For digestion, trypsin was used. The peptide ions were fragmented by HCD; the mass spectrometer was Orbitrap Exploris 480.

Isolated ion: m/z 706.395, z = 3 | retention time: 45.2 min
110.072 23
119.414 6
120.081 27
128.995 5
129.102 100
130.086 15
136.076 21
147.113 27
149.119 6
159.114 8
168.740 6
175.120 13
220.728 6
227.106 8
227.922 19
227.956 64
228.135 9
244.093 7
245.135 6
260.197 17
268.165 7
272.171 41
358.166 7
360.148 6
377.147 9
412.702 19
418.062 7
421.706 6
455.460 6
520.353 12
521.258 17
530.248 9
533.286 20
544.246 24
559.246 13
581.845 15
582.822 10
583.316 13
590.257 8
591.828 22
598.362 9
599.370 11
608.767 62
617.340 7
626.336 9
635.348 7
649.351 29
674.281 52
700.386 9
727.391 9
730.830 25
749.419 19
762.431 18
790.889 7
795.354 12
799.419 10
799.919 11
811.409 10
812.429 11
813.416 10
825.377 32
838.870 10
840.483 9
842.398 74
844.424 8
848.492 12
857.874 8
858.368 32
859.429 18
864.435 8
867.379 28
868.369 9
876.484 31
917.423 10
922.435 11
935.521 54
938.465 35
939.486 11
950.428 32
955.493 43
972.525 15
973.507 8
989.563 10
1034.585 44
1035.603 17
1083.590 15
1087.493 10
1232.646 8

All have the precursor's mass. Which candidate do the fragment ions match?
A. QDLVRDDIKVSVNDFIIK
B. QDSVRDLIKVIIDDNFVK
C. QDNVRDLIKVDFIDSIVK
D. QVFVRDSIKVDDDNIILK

Answer: A (QDLVRDDIKVSVNDFIIK).

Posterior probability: 0.99
Assigned peaks:
120.081 imm(F)
129.102 y1-H2O
130.086 y1-NH3
147.113 y1
244.093 b2
260.197 y2
377.147 int(NDF)
412.702 b7-H2O++
421.706 b7++
520.353 y4
533.286 b9-H2O++
581.845 y10++
582.822 b10-H2O++
583.316 b10-NH3++
591.828 b10++
626.336 b11-H2O++
635.348 b11++
700.386 precursor-H2O+++
749.419 y6
790.889 b14-NH3++
799.419 b14++
799.919 b14++ isotope
825.377 b7-NH3
842.398 b7
848.492 y7
864.435 b15-NH3++
935.521 y8
938.465 b8-NH3
955.493 b8
1034.585 y9
1083.590 b9